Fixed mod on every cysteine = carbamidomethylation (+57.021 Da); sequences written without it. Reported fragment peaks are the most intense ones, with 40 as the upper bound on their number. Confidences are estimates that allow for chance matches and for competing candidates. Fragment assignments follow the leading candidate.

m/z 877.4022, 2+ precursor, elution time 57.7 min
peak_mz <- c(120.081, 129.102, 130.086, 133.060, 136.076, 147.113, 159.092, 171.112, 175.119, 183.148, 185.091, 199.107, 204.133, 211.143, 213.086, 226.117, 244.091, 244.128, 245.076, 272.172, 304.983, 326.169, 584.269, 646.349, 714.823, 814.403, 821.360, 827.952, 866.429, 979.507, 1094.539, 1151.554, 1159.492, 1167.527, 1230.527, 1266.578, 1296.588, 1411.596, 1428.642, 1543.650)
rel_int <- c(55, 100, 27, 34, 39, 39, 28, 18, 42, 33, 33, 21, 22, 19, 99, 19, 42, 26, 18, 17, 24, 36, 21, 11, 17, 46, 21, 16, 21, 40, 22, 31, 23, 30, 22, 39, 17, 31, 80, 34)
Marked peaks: [(133.060, "y1+"), (1159.492, "y9+"), (1230.527, "y10+"), (1428.642, "y12+"), (714.823, "y12++"), (1543.650, "y13+"), (211.143, "b2+"), (326.169, "b3+"), (244.091, "y2-H2O+"), (245.076, "y2-NH3+"), (1411.596, "y12-NH3+"), (183.148, "a2+"), (159.092, "immonium W")]
Suggested sequence: IPDPTAVRPEDWDEN
Estimated confidence: fairly confident, 85%
Modified residues: none
Molecular formula: C76H112N20O28
Bonds covered: 5 of 14
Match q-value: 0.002
Protein: Calmegin (Clgn, P52194)
Residues: 284-298
Termini: one end was not made by the enzyme

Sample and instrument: The material is from Mus musculus. Experimental condition: material: male germ cells; time: round spermatids; fraction: fraction 1. Protein digestion was performed with trypsin. The spectra come from Q Exactive HF, and fragmentation was by HCD.